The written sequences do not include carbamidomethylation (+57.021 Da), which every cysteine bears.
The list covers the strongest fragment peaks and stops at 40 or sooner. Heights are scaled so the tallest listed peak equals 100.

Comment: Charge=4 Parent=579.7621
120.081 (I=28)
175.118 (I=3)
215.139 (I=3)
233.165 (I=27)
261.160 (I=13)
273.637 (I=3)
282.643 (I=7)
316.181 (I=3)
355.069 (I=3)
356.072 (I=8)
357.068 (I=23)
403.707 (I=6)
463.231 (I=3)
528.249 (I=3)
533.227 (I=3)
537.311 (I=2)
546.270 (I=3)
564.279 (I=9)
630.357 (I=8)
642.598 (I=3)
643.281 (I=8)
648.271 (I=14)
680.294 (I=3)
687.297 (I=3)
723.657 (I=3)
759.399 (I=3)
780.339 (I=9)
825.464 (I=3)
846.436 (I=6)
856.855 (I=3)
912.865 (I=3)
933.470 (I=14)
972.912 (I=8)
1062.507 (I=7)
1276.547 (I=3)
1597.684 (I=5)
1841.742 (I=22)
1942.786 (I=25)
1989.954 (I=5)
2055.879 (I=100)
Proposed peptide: FLLTEDDRGWSSEHDEHSR (high)
PTMs: none
Calculated monoisotopic mass: 2315.0203 Da
Error: -0.4 ppm
Matched intensity: 67%
Interpreted peaks:
* 175.118 = y1
* 528.249 = y4
* 643.281 = y5
* 780.339 = y6
* 1597.684 = y13
* 533.227 = y13+++
* 856.855 = y14++
* 1841.742 = y15
* 1942.786 = y16
* 648.271 = y16+++
* 2055.879 = y17
* 723.657 = y18+++
* 261.160 = b2
* 912.865 = y15-NH3++
* 233.165 = a2
* 215.139 = int(LT)
* 120.081 = imm(F)

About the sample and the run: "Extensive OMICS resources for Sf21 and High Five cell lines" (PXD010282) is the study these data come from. Species in the dataset: Spodoptera frugiperda and Trichoplusia ni. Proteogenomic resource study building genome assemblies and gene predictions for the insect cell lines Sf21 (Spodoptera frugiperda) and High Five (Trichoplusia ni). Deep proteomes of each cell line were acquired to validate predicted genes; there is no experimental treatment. Protease for the digest: trypsin. The peak lists were processed by MaxQuant, which moves fragments of known charge to their 1+ m/z.